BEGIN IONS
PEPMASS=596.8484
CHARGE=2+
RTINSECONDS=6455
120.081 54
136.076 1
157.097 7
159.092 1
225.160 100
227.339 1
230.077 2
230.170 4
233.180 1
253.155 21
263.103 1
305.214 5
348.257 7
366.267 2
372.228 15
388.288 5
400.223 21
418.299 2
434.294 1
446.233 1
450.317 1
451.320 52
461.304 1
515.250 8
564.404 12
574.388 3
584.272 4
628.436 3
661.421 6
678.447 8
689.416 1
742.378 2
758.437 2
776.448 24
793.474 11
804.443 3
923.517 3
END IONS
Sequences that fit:
- (+42.01)-PFLDVQK(+304.21), probability 80%
What each peak is: 451.320 y1 | 678.447 y3 | 793.474 y4 | 400.223 b3 | 515.250 b4 | 742.378 b6 | 434.294 y1-NH3 | 661.421 y3-NH3 | 776.448 y4-NH3 | 372.228 a3 | 120.081 immonium F | 305.214 tag ion

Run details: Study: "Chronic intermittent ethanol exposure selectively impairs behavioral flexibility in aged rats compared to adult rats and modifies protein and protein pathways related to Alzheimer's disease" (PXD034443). Taxonomy: Rattus norvegicus. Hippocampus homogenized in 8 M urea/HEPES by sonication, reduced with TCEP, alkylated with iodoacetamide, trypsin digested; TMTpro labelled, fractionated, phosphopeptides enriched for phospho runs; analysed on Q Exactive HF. Digested with trypsin. The mass spectrometer was Q Exactive HF.